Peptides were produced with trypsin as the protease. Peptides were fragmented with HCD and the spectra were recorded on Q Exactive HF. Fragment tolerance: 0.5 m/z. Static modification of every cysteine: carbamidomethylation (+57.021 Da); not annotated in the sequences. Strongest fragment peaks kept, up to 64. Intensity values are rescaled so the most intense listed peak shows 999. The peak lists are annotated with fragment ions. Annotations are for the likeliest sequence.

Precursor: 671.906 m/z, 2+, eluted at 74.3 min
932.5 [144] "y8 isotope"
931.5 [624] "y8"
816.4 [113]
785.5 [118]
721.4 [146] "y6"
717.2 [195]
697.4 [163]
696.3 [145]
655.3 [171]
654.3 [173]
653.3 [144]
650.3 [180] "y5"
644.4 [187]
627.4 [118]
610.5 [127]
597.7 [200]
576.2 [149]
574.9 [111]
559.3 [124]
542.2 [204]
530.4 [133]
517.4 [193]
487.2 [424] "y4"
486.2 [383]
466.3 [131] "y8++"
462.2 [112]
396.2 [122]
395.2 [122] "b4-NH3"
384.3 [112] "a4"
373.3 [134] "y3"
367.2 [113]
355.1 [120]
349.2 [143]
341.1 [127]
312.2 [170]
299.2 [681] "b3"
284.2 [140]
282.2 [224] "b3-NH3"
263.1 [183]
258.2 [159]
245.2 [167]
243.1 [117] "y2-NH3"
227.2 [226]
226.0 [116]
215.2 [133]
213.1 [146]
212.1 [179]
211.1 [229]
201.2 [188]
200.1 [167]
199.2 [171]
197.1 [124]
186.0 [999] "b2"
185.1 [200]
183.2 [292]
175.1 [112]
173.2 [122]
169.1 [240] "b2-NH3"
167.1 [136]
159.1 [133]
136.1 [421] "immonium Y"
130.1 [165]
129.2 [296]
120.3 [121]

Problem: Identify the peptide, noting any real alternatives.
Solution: {"GQLLPLAYNLLK": "firm"}

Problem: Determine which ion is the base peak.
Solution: mz=186.0; ion=b2; description=the first 2 residues (GQ), charge 1+

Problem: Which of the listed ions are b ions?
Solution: b2 and b3.

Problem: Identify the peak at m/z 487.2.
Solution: m/z 487.2 represents y4, namely the last 4 residues (NLLK), charge 1+.